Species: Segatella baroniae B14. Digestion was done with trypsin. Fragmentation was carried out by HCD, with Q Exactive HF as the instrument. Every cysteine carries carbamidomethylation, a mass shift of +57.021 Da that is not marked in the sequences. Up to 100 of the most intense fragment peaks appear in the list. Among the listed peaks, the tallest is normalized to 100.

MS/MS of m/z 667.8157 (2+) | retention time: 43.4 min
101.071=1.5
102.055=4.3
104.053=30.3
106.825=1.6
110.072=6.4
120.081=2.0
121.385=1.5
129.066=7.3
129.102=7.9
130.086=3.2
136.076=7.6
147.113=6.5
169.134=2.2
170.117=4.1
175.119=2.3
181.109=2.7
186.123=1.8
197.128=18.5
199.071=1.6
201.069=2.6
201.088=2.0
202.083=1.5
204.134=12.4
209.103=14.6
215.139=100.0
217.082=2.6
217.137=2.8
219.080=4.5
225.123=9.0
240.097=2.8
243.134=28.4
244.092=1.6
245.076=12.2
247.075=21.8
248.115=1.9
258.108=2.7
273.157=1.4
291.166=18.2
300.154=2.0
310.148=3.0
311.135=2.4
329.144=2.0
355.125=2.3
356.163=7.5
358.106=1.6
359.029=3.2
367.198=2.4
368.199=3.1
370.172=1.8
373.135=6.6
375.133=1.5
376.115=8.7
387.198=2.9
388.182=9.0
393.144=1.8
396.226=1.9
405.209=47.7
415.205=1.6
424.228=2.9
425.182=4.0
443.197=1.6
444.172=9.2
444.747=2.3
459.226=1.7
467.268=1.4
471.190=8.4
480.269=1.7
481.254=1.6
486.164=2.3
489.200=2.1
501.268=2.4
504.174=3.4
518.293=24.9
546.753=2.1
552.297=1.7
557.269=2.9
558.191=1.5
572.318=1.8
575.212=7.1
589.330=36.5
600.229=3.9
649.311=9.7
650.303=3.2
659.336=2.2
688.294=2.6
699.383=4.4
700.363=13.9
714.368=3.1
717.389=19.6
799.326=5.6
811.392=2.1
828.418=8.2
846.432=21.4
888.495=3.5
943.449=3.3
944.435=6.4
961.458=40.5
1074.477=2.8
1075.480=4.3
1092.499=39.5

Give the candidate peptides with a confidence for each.
EIMDEQAINSGK (firm, 99%)

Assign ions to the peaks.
{"147.11": "y1 +K", "204.13": "y2 +G", "291.17": "y3 +S", "405.21": "y4 +N", "518.29": "y5 +I", "589.33": "y6 +A", "717.39": "y7 +Q", "846.43": "y8 +E", "961.46": "y9 +D", "1092.50": "y10 +M", "546.75": "y10^2+", "243.13": "b2 +EI", "489.20": "b4 +MD", "129.10": "y1-18", "130.09": "y1-17", "186.12": "y2-18", "273.16": "y3-18", "387.20": "y4-18", "388.18": "y4-17", "501.27": "y5-17", "699.38": "y7-18", "700.36": "y7-17", "828.42": "y8-18", "415.21": "y8-17^2+", "943.45": "y9-18", "944.44": "y9-17", "1075.48": "y10-17", "225.12": "b2-18", "356.16": "b3-18", "471.19": "b4-18", "600.23": "b5-18", "799.33": "b7-18", "102.06": "a1", "215.14": "a2", "202.08": "NS internal", "217.08": "DE-28 internal", "219.08": "MD-28 internal", "240.10": "EQ-18 internal", "245.08": "DE internal", "247.08": "MD internal", "258.11": "EQ internal", "311.14": "EQA-18 internal", "329.14": "EQA internal", "355.13": "DEQ-18 internal", "358.11": "MDE-18 internal", "373.14": "DEQ internal", "376.12": "MDE internal", "444.17": "DEQA internal", "504.17": "MDEQ internal", "101.07": "immonium Q", "104.05": "immonium M"}

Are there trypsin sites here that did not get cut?
No missed sites.

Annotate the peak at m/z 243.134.
Ion b2 is the peak at m/z 243.134: the first 2 residues (EI), charge 1+.

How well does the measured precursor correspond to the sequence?
Referenced to the computed m/z of 667.8165, the error is -1.1 ppm.

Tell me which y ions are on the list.
y1, y2, y3, y4, y5, y6, y7, y8, y9 and y10.